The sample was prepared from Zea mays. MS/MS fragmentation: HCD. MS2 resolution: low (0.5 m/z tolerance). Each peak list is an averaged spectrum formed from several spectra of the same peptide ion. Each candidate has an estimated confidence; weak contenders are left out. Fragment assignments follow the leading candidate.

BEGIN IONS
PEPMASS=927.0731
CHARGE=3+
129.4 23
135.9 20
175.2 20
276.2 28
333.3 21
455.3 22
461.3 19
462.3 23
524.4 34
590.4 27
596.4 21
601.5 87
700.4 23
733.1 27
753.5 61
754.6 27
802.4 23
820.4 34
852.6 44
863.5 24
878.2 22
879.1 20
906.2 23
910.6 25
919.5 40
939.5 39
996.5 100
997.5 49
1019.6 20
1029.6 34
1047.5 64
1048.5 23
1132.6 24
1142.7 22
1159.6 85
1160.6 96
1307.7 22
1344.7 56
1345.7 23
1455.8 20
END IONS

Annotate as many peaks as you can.
175.2 is y1 | 333.3 is y3 | 462.3 is y4 | 590.4 is y5 | 753.5 is y6 | 852.6 is y7 | 939.5 is y8 | 996.5 is y9 | 1159.6 is y10 | 1344.7 is y12 | 820.4 is b7 | 919.5 is b8 | 1047.5 is b9 | 524.4 is b9++ | 1160.6 is b10 | 1307.7 is b11 | 1455.8 is y13-NH3 | 1019.6 is a9 | 1132.6 is a10 | 1142.7 is b10-H2O or y10-NH3 | 754.6 is y6 isotope | 997.5 is y9 isotope | 1048.5 is b9 isotope | 1345.7 is y12 isotope

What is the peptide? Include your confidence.
EC(cam)SGRDDVQIM(ox)QGQYGSVYQEASR, confident